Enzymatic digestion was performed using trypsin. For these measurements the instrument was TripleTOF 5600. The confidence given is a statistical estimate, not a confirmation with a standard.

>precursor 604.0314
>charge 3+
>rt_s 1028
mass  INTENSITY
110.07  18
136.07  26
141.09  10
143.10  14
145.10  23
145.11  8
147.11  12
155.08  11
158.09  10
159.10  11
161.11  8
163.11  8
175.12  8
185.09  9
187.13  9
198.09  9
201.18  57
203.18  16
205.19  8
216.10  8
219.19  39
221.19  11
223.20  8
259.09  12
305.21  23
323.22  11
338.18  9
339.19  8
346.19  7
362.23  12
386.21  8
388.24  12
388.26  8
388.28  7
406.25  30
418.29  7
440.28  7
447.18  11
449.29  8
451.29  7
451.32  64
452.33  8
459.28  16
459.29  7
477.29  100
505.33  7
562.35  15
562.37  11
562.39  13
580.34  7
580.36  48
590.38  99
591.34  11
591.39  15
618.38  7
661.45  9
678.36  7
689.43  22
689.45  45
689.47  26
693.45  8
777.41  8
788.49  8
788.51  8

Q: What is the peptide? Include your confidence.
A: [iTRAQ8plex]-TAIVVGGTNIEK[iTRAQ8plex]
Match confidence: 0.99
Next best: none in contention

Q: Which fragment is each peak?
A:
198.09: GGT-H2O internal
216.10: GGT internal
305.21: cleaved tag
406.25: b1
451.32: y1
459.29: b2-H2O
477.29: b2
562.35: y2-H2O
562.39: a3
580.36: y2
590.38: b3
661.45: a4
689.45: b4
693.45: y3
788.51: b5

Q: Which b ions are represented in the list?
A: b1, b2, b3, b4 and b5.